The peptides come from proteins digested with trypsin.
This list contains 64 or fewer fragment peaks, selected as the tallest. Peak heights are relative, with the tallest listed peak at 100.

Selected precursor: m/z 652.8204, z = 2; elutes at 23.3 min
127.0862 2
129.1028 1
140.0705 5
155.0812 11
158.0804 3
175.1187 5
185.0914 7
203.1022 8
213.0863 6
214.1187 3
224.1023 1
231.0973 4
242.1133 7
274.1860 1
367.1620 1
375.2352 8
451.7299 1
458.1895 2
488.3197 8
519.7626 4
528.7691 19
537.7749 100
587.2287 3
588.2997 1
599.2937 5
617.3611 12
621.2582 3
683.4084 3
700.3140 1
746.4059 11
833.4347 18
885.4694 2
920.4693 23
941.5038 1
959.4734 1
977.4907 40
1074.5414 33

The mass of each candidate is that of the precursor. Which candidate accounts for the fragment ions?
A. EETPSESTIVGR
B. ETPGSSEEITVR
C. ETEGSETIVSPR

Answer: B
Matched ions (b and y): 2 for A, 13 for B and 5 for C.

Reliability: 99%
Ion assignments:
127.0862 → int(PG-CO)
155.0812 → int(PG)
175.1187 → y1
203.1022 → a2
213.0863 → b2-H2O
224.1023 → int(PGS-H2O)
231.0973 → b2
242.1133 → int(PGS)
274.1860 → y2
367.1620 → b4-H2O
375.2352 → y3
451.7299 → y8-H2O++
458.1895 → int(PGSSE)
488.3197 → y4
528.7691 → y10-H2O++
537.7749 → y10++
587.2287 → int(PGSSEE)
588.2997 → y11++
617.3611 → y5
746.4059 → y6
833.4347 → y7
920.4693 → y8
959.4734 → y9-H2O
977.4907 → y9
1074.5414 → y10